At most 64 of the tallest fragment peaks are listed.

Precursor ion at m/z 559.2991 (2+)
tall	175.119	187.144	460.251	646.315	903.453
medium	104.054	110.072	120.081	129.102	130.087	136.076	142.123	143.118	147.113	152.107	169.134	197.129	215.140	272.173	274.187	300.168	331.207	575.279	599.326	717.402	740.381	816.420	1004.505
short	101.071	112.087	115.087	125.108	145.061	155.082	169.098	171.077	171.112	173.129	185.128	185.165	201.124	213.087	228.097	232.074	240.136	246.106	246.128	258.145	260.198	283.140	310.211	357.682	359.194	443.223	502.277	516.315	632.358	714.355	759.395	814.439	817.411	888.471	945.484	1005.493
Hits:
1. LTSGLADEGVR, probability 99%
Modifications: none; Calculated monoisotopic mass: 1116.5775 Da; Cleavages seen: 10 of 10; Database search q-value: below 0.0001; Source protein: AAA+ ATPase domain-containing protein (CHLRE_14g627576v5, A0A2K3CYE9); Observed mass: 1116.584 Da; Residues the ladder does not order: none
Fragment assignments: R-NH3 immonium 112.087 | internal GL-CO 143.118 | internal SG 145.061 | internal GL 171.112 | y1 175.119 | internal LA 185.128 | a2 187.144 | b2-H2O 197.129 | b2 215.140 | internal TSG-H2O 228.097 | internal SGL-H2O 240.136 | internal TSG 246.106 | internal SGL 258.145 | y2 274.187 | y3 331.207 | b4 359.194 | y4-NH3 443.223 | y4 460.251 | y5 575.279 | y6 646.315 | y7 759.395 | y8 816.420 | y9 903.453 | y10 1004.505

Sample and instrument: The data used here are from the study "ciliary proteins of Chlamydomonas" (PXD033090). Taxonomy: Chlamydomonas reinhardtii. Sample details: strain: 21gr (CC-1690, mt+); genotype: wild type; material: cilia. Cleavage enzyme: trypsin. Fragment spectra were generated by HCD and measured on Q Exactive HF.